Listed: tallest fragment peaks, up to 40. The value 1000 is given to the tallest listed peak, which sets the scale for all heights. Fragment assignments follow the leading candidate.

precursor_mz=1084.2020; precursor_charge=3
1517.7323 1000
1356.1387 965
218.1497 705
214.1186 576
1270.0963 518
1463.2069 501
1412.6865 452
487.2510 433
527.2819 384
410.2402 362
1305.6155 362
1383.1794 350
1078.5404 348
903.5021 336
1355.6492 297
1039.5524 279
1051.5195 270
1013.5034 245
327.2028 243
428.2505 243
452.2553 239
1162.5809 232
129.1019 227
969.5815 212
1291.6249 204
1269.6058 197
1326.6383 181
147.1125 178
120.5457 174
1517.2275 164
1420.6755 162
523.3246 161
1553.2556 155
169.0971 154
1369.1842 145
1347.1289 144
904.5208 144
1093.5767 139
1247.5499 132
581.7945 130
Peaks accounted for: {"147.1125": "y1", "218.1497": "y2", "487.2510": "y5", "903.5021": "y8", "452.2553": "y8++", "1162.5809": "y11", "581.7945": "y11++", "1291.6249": "y12", "1420.6755": "y13", "1269.6058": "y23++", "1355.6492": "y25++", "214.1186": "b2", "327.2028": "b3", "428.2505": "b4", "1517.2275": "b28++", "129.1019": "y1-H2O", "1347.1289": "y25-NH3++", "410.2402": "b4-H2O", "523.3246": "b5-H2O"}
Possible identities: {"VNLTITAGPERDTSFEVEEGSDFRIPGDAK": "strong, 90%"}
PTMs: none | Molecular formula: C140H220N38O51 | Mass error: +1.6 ppm | Matched intensity: 42% | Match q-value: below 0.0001 | Species: Akkermansia muciniphila

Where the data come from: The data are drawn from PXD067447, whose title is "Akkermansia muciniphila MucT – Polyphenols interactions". Taxonomy: Akkermansia muciniphila ATCC BAA-835. Recorded for this sample: strain: MucT (ATCC BAA-835); material: cells; medium: basal medium; treatment: vehicle control; time: 21 h. Digestion protease: trypsin. Which instrument and fragmentation? Orbitrap Exploris 480 and HCD.